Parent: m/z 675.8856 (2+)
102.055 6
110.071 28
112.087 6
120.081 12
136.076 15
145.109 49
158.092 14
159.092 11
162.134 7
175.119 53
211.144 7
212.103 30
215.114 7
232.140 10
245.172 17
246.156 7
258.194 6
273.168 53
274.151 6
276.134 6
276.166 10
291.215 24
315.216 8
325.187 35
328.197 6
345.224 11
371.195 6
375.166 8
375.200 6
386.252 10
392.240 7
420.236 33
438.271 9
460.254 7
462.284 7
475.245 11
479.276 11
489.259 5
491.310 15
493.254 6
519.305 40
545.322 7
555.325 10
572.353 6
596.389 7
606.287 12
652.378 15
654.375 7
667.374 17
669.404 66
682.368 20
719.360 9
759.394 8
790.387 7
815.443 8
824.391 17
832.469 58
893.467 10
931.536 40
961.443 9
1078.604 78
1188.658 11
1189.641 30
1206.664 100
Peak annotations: y9 = 1078.604; y6 = 669.404; y7 = 832.469; b1 = 273.168; y1 = 175.119; cleaved tag = 145.109; b3 = 519.305; y8 = 931.536; PNI internal = 325.187; b2 = 420.236; PN internal = 212.103; b4 = 682.368; parent-17(2+) = 667.374; a1 = 245.172; immonium Y = 136.076; y6-17 = 652.378; a3 = 491.310; y1-17 = 158.092; immonium F = 120.081; y3 = 345.224; y2 = 232.140; b6 = 893.467; y5-17 = 555.325; PNIL internal = 438.271; y7-17 = 815.443; YPN internal = 375.166; a4 = 654.375; y2-17 = 215.114; a2 = 392.240; y3-17 = 328.197; y5 = 572.353; immonium R-17 = 112.087
Best hit: (+144.10)-QFVYPNILGR - 99%
Chemical formula: C61[13C]3H99N16[15N]O15 | Mass error: -0.8 ppm | Bonds covered: 9 of 9 | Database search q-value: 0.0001 | From protein: Actin-related protein T3 (Actrt3, Q8BXF8) | Protein's organism: Mus musculus | Residues the ladder does not order: none

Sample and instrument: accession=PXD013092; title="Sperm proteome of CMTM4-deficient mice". This sample is of Mus musculus origin. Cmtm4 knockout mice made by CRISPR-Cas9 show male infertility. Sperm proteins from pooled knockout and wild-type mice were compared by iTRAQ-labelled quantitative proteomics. The peptides result from digestion with trypsin. Analysis was carried out on Q Exactive.